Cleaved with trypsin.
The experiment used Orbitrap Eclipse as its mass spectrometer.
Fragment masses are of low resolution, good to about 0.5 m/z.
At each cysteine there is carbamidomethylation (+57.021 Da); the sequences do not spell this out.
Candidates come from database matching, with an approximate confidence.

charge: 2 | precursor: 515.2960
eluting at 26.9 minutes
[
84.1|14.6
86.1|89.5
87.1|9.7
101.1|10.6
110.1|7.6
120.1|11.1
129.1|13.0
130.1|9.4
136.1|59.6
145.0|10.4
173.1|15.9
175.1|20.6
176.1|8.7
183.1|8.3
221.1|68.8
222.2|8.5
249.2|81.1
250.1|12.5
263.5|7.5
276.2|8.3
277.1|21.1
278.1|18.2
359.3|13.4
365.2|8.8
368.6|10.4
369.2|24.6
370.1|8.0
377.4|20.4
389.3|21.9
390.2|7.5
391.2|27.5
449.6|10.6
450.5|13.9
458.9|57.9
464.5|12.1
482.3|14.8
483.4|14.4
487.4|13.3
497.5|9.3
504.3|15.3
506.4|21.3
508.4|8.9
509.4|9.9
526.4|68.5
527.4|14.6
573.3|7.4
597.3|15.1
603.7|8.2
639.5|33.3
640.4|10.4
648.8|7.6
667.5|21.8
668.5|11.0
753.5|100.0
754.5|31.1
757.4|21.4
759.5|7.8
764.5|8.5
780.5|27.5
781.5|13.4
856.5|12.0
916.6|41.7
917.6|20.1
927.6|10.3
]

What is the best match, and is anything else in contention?
1) IYNLHTLR: 99%

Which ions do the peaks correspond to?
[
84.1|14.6 unknown
86.1|89.5 unknown
87.1|9.7 unknown
101.1|10.6 unknown
110.1|7.6 imm(H)
120.1|11.1 unknown
129.1|13.0 unknown
130.1|9.4 unknown
136.1|59.6 imm(Y)
145.0|10.4 unknown
173.1|15.9 unknown
175.1|20.6 y1
176.1|8.7 unknown
183.1|8.3 unknown
221.1|68.8 unknown
222.2|8.5 unknown
249.2|81.1 a2
250.1|12.5 unknown
263.5|7.5 unknown
276.2|8.3 unknown
277.1|21.1 b2
278.1|18.2 unknown
359.3|13.4 unknown
365.2|8.8 unknown
368.6|10.4 unknown
369.2|24.6 unknown
370.1|8.0 unknown
377.4|20.4 y6++
389.3|21.9 y3
390.2|7.5 y3 isotope
391.2|27.5 b3
449.6|10.6 unknown
450.5|13.9 unknown
458.9|57.9 y7++
464.5|12.1 unknown
482.3|14.8 unknown
483.4|14.4 unknown
487.4|13.3 unknown
497.5|9.3 unknown
504.3|15.3 b4
506.4|21.3 prec-H2O++
508.4|8.9 unknown
509.4|9.9 unknown
526.4|68.5 y4
527.4|14.6 y4 isotope
573.3|7.4 unknown
597.3|15.1 unknown
603.7|8.2 unknown
639.5|33.3 y5
640.4|10.4 y5 isotope
648.8|7.6 unknown
667.5|21.8 unknown
668.5|11.0 unknown
753.5|100.0 y6
754.5|31.1 y6 isotope
757.4|21.4 unknown
759.5|7.8 unknown
764.5|8.5 unknown
780.5|27.5 unknown
781.5|13.4 unknown
856.5|12.0 unknown
916.6|41.7 y7
917.6|20.1 y7 isotope
927.6|10.3 unknown
]

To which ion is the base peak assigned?
The peak at m/z 753.5 is assigned to y6, which represents the last 6 residues (NLHTLR), charge 1+.

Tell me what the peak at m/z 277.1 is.
The ion b2 accounts for m/z 277.1: the first 2 residues (IY), charge 1+.

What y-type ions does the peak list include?
y1, y3, y4, y5, y6 and y7.

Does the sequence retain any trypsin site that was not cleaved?
The peptide contains none.